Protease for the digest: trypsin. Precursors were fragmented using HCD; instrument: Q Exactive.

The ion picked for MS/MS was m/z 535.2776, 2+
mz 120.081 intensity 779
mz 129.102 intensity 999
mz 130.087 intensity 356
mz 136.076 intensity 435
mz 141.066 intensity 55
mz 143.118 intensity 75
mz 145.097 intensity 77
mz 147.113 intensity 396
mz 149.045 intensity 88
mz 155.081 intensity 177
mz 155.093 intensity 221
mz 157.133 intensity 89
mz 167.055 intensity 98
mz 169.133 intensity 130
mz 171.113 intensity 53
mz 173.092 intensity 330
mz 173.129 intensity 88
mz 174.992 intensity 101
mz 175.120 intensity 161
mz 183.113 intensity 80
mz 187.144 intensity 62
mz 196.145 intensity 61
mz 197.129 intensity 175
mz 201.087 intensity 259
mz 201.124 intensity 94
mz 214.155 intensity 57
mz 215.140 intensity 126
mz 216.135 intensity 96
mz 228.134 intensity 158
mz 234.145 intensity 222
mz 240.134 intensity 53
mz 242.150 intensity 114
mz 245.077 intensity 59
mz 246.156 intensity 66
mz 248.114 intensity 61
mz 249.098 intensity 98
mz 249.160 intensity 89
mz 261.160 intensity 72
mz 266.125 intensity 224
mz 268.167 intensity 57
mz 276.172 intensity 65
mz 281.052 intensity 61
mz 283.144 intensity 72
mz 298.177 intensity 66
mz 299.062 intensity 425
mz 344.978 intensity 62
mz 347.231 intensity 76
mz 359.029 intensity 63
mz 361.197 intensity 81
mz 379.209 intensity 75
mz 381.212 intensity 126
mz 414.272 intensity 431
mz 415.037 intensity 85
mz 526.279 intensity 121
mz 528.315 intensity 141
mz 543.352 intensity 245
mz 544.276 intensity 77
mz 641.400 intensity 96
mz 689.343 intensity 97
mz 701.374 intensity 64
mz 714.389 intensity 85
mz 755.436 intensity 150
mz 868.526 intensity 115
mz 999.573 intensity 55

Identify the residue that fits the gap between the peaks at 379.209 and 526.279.
The gap comes to 147.070. The residue that fits is phenylalanine (F), residue mass 147.068.

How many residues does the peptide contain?
It has 8 residues.

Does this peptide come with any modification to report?
No, there is none to report.

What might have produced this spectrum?
HQLFYFSK
Est. probability: 99%

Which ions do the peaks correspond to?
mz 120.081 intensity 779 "imm(F)"
mz 129.102 intensity 999 "y1-H2O"
mz 130.087 intensity 356 "y1-NH3"
mz 136.076 intensity 435 "imm(Y)"
mz 141.066 intensity 55 "?"
mz 143.118 intensity 75 "?"
mz 145.097 intensity 77 "?"
mz 147.113 intensity 396 "y1"
mz 149.045 intensity 88 "?"
mz 155.081 intensity 177 "?"
mz 155.093 intensity 221 "?"
mz 157.133 intensity 89 "?"
mz 167.055 intensity 98 "?"
mz 169.133 intensity 130 "?"
mz 171.113 intensity 53 "?"
mz 173.092 intensity 330 "?"
mz 173.129 intensity 88 "?"
mz 174.992 intensity 101 "?"
mz 175.120 intensity 161 "?"
mz 183.113 intensity 80 "?"
mz 187.144 intensity 62 "?"
mz 196.145 intensity 61 "?"
mz 197.129 intensity 175 "?"
mz 201.087 intensity 259 "?"
mz 201.124 intensity 94 "?"
mz 214.155 intensity 57 "?"
mz 215.140 intensity 126 "?"
mz 216.135 intensity 96 "y2-H2O"
mz 228.134 intensity 158 "?"
mz 234.145 intensity 222 "y2"
mz 240.134 intensity 53 "?"
mz 242.150 intensity 114 "?"
mz 245.077 intensity 59 "?"
mz 246.156 intensity 66 "?"
mz 248.114 intensity 61 "b2-H2O"
mz 249.098 intensity 98 "b2-NH3"
mz 249.160 intensity 89 "?"
mz 261.160 intensity 72 "?"
mz 266.125 intensity 224 "b2"
mz 268.167 intensity 57 "?"
mz 276.172 intensity 65 "?"
mz 281.052 intensity 61 "?"
mz 283.144 intensity 72 "?"
mz 298.177 intensity 66 "?"
mz 299.062 intensity 425 "?"
mz 344.978 intensity 62 "?"
mz 347.231 intensity 76 "?"
mz 359.029 intensity 63 "?"
mz 361.197 intensity 81 "b3-H2O"
mz 379.209 intensity 75 "b3"
mz 381.212 intensity 126 "y3"
mz 414.272 intensity 431 "?"
mz 415.037 intensity 85 "?"
mz 526.279 intensity 121 "b4"
mz 528.315 intensity 141 "?"
mz 543.352 intensity 245 "?"
mz 544.276 intensity 77 "y4"
mz 641.400 intensity 96 "?"
mz 689.343 intensity 97 "b5"
mz 701.374 intensity 64 "?"
mz 714.389 intensity 85 "?"
mz 755.436 intensity 150 "?"
mz 868.526 intensity 115 "?"
mz 999.573 intensity 55 "?"

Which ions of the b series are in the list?
b2, b3, b4 and b5.